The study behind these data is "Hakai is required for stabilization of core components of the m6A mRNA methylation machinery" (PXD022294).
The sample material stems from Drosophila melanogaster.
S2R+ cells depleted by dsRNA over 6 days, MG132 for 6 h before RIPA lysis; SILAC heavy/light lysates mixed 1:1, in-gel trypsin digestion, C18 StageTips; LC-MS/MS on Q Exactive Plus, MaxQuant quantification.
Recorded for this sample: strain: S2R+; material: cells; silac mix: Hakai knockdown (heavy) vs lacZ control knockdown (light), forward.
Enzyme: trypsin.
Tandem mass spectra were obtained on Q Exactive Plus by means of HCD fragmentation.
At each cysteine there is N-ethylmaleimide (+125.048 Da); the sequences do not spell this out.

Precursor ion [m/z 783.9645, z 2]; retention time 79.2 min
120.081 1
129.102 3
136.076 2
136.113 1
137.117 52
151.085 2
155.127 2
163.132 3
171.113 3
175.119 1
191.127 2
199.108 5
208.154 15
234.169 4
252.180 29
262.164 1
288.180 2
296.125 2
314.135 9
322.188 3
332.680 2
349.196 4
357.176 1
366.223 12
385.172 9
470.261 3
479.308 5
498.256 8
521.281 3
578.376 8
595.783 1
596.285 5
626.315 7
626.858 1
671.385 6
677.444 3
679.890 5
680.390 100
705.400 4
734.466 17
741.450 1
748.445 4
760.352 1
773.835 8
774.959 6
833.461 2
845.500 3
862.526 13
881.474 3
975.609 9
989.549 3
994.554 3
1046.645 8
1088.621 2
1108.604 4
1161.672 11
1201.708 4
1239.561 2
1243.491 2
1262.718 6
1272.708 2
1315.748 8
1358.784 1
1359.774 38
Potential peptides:
#1 AK[+8.0142]PTDALQGVVLNPK[+8.0142]	high, 99%
PTMs: a heavy SILAC label on K2 and a heavy SILAC label on K15 | Molecular formula: C57[13C]12H119N15[15N]4O21 | Calculated mass: 1565.9112 Da | Error: +2.1 ppm | Source protein: ATPase family AAA domain-containing protein 3A homolog (bor, Q9VEX6) | Location: 315-329 | Species: Drosophila melanogaster | Residues whose order the peaks leave open: none
Fragment matches: 137.117 y1-H2O+; 155.127 y1+; 171.113 internal PT-CO; 191.127 b2-NH3+; 199.108 internal PT; 208.154 b2+; 234.169 y2-H2O+; 252.180 y2+; 288.180 b3-NH3+; 296.125 internal PTD-H2O; 314.135 internal PTD; 349.196 y3-NH3+; 366.223 y3+; 385.172 internal PTDA; 479.308 y4+; 498.256 internal PTDAL; 521.281 b5+; 578.376 y5+; 626.315 internal PTDALQ; 671.385 y13-H2O++; 677.444 y6+; 680.390 y13++; 705.400 b7+; 734.466 y7+; 748.445 y14++; 774.959 precursor-H2O++; 833.461 b8+; 845.500 y8-NH3+; 862.526 y8+; 975.609 y9+; 989.549 b10+; 1046.645 y10+; 1088.621 b11+; 1161.672 y11+; 1201.708 b12+; 1262.718 y12+; 1315.748 b13+; 1359.774 y13+